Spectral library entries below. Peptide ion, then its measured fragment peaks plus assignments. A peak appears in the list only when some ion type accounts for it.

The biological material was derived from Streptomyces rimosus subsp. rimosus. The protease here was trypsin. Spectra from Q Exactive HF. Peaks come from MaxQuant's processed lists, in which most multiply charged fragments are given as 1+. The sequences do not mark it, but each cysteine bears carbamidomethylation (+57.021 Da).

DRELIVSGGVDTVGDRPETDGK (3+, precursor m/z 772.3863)
186.125 4 y2-18
204.135 24 y2
217.083 3 int DT
627.352 12 b5
645.305 8 y12(2+)
726.418 11 b6
802.410 8 y7
813.452 4 b7
927.494 24 b9
974.457 29 y9
1026.563 9 b10
1073.526 12 y10
1141.589 18 b11
1174.575 20 y11
1224.628 5 b12-18
1242.636 4 b12
1289.598 12 y12
1513.768 3 b15
1669.855 7 b16
1895.947 5 b18
2094.008 7 b20-18
2112.024 65 b20
2169.050 11 b21
2200.127 12 y21
2315.151 100 prec
Estimated probability: 99%

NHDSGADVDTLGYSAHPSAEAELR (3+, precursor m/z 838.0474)
175.120 8 y1
224.116 4 a2
235.083 18 b2-17
252.110 39 b2
288.204 14 y2
350.110 6 b3-17
367.137 8 b3
488.285 5 y4
582.231 3 b6
697.256 4 b7
775.399 7 y7
832.379 5 prec-17(3+)
872.449 100 y8
911.356 4 b9
991.500 6 y9-18
1009.509 28 y9
1080.549 8 y10
1107.473 5 b11-18
1167.580 19 y11
1182.501 4 b12
1330.645 7 y12
1387.656 7 y13
1485.621 5 b15-18
1503.641 3 b15
1601.798 10 y15
1640.704 6 b16
1716.822 9 y16
1815.891 6 y17
1930.920 6 y18
2146.009 13 y21
2261.033 17 y22
2398.097 9 y23
Estimated probability: 99%

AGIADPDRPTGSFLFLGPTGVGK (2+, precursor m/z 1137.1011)
204.135 7 y2
238.119 2 int PTG-18
242.151 2 b3
256.129 3 int PTG
303.203 3 y3
360.225 6 y4
412.220 3 int PTGVG
428.216 2 b5
558.326 10 y6
597.338 1 y7-18
615.347 20 y7
728.433 7 y8
796.398 2 b8
858.435 2 b17(2+)
875.499 4 y9
1285.623 5 b13
1370.710 3 a14
1398.703 11 b14
1517.776 2 a15
1545.772 15 b15
1630.865 5 a16
1633.909 6 y16
1658.855 25 b16
1715.879 17 b17
1827.979 3 y18-18
1845.988 44 y18
1913.986 3 b19
1970.990 2 b20
2273.196 100 prec
Estimated probability: 99%